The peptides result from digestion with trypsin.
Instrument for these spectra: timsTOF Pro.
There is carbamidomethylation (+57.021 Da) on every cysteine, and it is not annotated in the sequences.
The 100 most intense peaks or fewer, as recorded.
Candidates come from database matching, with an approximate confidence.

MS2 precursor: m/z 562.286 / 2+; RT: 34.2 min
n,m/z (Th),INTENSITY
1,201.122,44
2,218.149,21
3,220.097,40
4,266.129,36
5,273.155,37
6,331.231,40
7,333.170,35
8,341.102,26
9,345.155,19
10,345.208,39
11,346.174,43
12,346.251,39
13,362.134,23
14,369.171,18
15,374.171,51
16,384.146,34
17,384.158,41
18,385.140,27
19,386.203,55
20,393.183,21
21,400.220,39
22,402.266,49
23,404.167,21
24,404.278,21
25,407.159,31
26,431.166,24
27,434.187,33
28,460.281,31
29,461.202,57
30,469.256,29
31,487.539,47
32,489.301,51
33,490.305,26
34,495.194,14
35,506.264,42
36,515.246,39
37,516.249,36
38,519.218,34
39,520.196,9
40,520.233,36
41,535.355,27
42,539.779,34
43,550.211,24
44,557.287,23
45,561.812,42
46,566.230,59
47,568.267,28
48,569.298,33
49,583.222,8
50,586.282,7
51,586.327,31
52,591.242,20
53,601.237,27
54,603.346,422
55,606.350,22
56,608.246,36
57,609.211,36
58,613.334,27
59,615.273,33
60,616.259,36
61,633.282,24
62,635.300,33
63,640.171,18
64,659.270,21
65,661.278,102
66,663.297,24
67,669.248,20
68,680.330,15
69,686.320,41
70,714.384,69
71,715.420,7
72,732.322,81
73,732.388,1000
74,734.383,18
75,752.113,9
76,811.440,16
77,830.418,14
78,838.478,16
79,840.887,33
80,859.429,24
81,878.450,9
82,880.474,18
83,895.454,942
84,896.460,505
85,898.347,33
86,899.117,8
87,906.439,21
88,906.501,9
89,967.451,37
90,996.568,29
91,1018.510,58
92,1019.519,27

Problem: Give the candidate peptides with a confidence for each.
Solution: DLYENSALAK
Reliability: almost certain, 99%
Lower-ranked matches: none

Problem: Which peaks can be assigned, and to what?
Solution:
y2 +AK: 218.15
y3 +L: 331.23
y4 +A: 402.27
y5 +S: 489.30
y6 +N: 603.35
y7 +E: 732.39
y8 +Y: 895.45
y6-NH3: 586.33
y7-H2O: 714.38
b3-H2O: 374.17
a2: 201.12
NSAL internal: 386.20
y5 M+1: 490.31
y8 M+1: 896.46

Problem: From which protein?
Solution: Malonyl CoA-acyl carrier protein transacylase (BKM63_09650, A0A1J7BT73), residues 19 to 28; number of other genes with the same peptide: 1.

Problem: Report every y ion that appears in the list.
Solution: y2, y3, y4, y5, y6, y7 and y8.

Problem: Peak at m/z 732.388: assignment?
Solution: The peak at m/z 732.388 is the ion y7, which here means the last 7 residues (ENSALAK), charge 1+.